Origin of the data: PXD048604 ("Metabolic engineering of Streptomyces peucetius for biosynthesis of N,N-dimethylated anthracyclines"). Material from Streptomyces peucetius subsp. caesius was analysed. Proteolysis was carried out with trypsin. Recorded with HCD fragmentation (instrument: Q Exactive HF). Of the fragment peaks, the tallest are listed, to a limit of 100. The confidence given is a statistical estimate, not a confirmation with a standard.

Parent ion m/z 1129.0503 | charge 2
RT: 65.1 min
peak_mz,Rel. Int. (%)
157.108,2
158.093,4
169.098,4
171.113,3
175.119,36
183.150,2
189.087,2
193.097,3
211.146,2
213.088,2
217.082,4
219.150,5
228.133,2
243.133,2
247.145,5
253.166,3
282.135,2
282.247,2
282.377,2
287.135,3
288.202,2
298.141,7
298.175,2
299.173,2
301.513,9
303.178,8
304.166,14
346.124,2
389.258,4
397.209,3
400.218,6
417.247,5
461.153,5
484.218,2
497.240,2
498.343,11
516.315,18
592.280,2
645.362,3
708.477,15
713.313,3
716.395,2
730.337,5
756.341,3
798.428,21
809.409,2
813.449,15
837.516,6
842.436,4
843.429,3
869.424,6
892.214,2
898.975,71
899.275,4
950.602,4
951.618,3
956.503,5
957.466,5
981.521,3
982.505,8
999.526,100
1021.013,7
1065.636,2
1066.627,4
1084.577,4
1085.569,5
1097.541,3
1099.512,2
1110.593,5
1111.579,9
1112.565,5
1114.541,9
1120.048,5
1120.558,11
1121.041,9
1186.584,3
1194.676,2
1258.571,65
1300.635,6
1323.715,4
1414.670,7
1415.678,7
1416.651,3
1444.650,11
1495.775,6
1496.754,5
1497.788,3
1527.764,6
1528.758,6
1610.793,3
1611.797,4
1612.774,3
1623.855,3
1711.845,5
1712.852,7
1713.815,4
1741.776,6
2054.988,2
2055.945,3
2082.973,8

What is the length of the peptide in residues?
It has 18 residues.

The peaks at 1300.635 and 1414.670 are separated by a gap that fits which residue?
The separation is 114.035, consistent with asparagine (N) at residue mass 114.043.

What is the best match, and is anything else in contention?
- SEEDIRINWDWPAEVLER (99%)

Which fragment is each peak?
| m/z | ion |
|---|---|
| 157.108 | y1-18 |
| 158.093 | y1-17 |
| 169.098 | int. PA |
| 175.119 | y1 |
| 189.087 | a2 |
| 217.082 | b2 |
| 228.133 | int. IN |
| 243.133 | int. LE |
| 287.135 | y2-17 |
| 298.141 | int. PAE |
| 304.166 | y2 |
| 346.124 | b3 |
| 397.209 | int. PAEV |
| 400.218 | y3-17 |
| 417.247 | y3 |
| 461.153 | b4 |
| 484.218 | int. WPAE |
| 516.315 | y4 |
| 645.362 | y5 |
| 713.313 | b6-17 |
| 716.395 | y6 |
| 730.337 | b6 |
| 813.449 | y7 |
| 842.436 | y13(2+) |
| 843.429 | b7 |
| 898.975 | y14(2+) |
| 957.466 | b8 |
| 981.521 | y8-18 |
| 982.505 | y8-17 |
| 999.526 | y8 |
| 1021.013 | y16(2+) |
| 1120.048 | parent-18(2+) |
| 1120.558 | parent-18(2+) M+1 |
| 1258.571 | b10 |
| 1300.635 | y10 |
| 1414.670 | y11 |
| 1415.678 | y11 M+1 |
| 1416.651 | a11 |
| 1444.650 | b11 |
| 1527.764 | y12 |
| 1528.758 | y12 M+1 |
| 1741.776 | b14 |
| 2054.988 | a17 |
| 2082.973 | b17 |

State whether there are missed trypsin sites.
Missed cleavage count: 1; located after R6.

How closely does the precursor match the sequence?
The error is +2.2 ppm, given a calculated m/z of 1129.0478.

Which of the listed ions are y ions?
y1, y2, y3, y4, y5, y6, y7, y8, y10, y11, y12, y13, y14 and y16.